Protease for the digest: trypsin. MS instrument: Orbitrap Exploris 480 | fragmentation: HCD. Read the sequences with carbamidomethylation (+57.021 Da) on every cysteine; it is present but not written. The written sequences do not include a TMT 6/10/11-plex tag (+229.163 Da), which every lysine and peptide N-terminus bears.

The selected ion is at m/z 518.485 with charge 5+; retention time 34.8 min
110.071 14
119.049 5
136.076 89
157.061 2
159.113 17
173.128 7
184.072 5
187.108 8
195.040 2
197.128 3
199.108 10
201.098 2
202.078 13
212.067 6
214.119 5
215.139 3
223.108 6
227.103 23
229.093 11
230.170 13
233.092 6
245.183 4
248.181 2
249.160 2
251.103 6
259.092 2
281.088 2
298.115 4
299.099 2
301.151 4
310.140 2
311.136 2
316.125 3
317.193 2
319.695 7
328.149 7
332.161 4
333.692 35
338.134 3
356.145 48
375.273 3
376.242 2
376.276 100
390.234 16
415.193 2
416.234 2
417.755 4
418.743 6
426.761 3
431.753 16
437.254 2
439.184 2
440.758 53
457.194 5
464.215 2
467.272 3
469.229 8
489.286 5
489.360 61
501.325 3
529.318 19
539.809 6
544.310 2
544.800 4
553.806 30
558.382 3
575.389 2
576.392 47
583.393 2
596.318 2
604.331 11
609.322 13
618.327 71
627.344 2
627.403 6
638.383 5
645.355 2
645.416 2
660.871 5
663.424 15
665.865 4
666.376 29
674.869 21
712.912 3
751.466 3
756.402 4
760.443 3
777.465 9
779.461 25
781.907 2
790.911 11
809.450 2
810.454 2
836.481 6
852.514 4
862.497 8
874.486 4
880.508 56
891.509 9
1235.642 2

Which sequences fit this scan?
EGLHLTPEEIYSVNNSSLK - very strong, 99%

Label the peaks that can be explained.
* 376.276 = y1 +K
* 489.360 = y2 +L
* 245.183 = y2(2+)
* 576.392 = y3 +S
* 663.424 = y4 +S
* 777.465 = y5 +N
* 891.509 = y6 +N
* 416.234 = b2 +EG
* 529.318 = b3 +L
* 666.376 = b4 +H
* 333.692 = b4(2+)
* 779.461 = b5 +L
* 390.234 = b5(2+)
* 880.508 = b6 +T
* 440.758 = b6(2+)
* 489.286 = b7(2+) +P
* 553.806 = b8(2+) +E
* 1235.642 = b9 +E
* 618.327 = b9(2+)
* 674.869 = b10(2+) +I
* 756.402 = b11(2+) +Y
* 558.382 = y3-18
* 645.416 = y4-18
* 760.443 = y5-17
* 874.486 = y6-17
* 437.254 = y6-18(2+)
* 862.497 = b6-18
* 431.753 = b6-18(2+)
* 544.800 = b8-18(2+)
* 609.322 = b9-18(2+)
* 665.865 = b10-18(2+)
* 790.911 = b12-18(2+)
* 501.325 = a3
* 638.383 = a4
* 751.466 = a5
* 852.514 = a6
* 159.113 = internal-SV-28
* 187.108 = internal-SV
* 197.128 = internal-LT-18
* 199.108 = internal-TP
* 201.098 = internal-NN-28
* 214.119 = internal-VN
* 215.139 = internal-LT
* 223.108 = internal-YS-28
* 227.103 = internal-PE
* 229.093 = internal-NN
* 233.092 = internal-YS-18
* 251.103 = internal-YS
* 259.092 = internal-EE
* 298.115 = internal-NNS-18
* 301.151 = internal-SVN
* 310.140 = internal-TPE-18
* 316.125 = internal-NNS
* 328.149 = internal-TPE
* 338.134 = internal-PEE-18
* 356.145 = internal-PEE
* 415.193 = internal-SVNN
* 457.194 = internal-TPEE
* 464.215 = internal-YSVN
* 469.229 = internal-PEEI
* 110.071 = immonium H
* 136.076 = immonium Y
* 230.170 = intact tag

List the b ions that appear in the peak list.
b2, b3, b4, b5, b6, b7, b8, b9, b10 and b11.

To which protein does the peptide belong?
Dipeptidyl-peptidase (EG352_15520, A0A5R9PVM5, Chryseobacterium indologenes), residues 40 to 58 (shared; other genes: 4).

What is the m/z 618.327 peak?
Ion: b9(2+). m/z: 618.327. Corresponds to the first 9 residues (EGLHLTPEE), charge 2+.